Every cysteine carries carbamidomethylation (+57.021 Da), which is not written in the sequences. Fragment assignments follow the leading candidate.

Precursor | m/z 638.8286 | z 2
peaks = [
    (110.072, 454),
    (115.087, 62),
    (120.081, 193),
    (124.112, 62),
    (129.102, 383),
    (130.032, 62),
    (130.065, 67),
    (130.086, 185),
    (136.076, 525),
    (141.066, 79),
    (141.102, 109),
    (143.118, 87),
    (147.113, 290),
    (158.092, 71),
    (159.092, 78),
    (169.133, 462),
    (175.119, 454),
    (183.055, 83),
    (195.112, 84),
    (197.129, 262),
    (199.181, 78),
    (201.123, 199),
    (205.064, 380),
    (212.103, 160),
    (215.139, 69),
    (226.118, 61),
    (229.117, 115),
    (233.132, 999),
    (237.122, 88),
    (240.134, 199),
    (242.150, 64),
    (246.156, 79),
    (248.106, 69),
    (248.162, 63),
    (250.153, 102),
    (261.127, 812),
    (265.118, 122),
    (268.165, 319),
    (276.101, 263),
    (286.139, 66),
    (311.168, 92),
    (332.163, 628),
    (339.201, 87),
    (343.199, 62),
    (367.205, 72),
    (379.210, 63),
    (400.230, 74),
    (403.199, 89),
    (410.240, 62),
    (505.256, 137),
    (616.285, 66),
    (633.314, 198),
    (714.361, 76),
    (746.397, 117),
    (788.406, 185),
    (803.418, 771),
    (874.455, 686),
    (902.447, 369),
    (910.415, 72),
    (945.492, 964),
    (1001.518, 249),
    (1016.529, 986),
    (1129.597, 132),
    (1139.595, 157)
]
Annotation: 158.092 y1-17; 175.119 y1; 197.129 b2-64; 233.132 a2; 242.150 LQ internal; 246.156 y2; 261.127 b2; 268.165 b3-64; 332.163 b3; 339.201 b4-64; 403.199 b4; 410.240 b5-64; 505.256 y4; 616.285 y5-17; 633.314 y5; 746.397 y6; 803.418 y7; 874.455 y8; 945.492 y9; 1016.529 y10
Peptide: M[+15.9949]LAAAGLQCVAR
Conf.: 99%
Not ruled out: none
Modified residues: oxidation on M1 | Chemical formula: C52H93N17O16S2 | Calculated mass: 1275.6428 Da | Mass error: -0.1 ppm | Matched intensity: 53% | Backbone bonds with an ion: 9 of 11 | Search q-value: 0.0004 | Precursor neutral mass: 1275.643 Da | Termini: one end was not made by the enzyme | Stretches of unproven order: M1-L2, C9-V10

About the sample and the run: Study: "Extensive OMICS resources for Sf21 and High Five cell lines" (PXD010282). The study's record names Spodoptera frugiperda and Trichoplusia ni. Sample conditions: strain: Sf21; material: cells; extract: tryptic peptides, high pH reversed-phase prefractionated; method: MaxQuant Andromeda peak list, HCD FTMS. The digestion used trypsin. The software merged each recognised isotope cluster into one peak at charge 1.